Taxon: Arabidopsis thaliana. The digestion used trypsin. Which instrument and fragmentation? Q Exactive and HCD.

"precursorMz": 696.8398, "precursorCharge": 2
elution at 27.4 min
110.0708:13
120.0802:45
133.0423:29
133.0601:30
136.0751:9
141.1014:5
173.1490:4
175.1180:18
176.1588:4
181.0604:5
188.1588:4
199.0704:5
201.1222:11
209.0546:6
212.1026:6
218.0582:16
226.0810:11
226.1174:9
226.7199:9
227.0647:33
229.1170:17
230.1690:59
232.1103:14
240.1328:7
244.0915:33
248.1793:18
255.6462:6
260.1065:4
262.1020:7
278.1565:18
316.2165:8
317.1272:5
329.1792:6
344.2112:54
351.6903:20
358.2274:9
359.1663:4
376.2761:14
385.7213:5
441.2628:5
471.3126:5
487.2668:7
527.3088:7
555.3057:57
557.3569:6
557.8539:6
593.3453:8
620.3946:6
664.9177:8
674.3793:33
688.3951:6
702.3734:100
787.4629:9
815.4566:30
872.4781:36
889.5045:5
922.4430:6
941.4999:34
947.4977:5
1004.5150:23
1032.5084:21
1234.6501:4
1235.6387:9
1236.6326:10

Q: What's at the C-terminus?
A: N, asparagine.

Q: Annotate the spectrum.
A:
133.0601: y1
262.1020: y2
344.2112: b1
441.2628: b2
555.3057: b3
702.3734: b4
815.4566: b5
872.4781: b6
1032.5084: b7
244.0915: y2-H2O
316.2165: a1
527.3088: a3
674.3793: a4
787.4629: a5
1004.5150: a7
201.1222: int(VE-CO)
212.1026: int(PN)
218.0582: int(GC[+57.0215])
229.1170: int(VE)
232.1103: int(C[+57.0215]V-CO)
260.1065: int(C[+57.0215]V)
317.1272: int(GC[+57.0215]V)
359.1663: int(PNF)
120.0802: immonium F
133.0423: immonium C(cam)
230.1690: tag ion

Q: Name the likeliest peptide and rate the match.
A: [+229.1629]-NPNFLGC[+57.0215]VEN
Assignment confidence: 99%

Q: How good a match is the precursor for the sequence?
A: The m/z calculates to 696.8426, so the error is -4.0 ppm.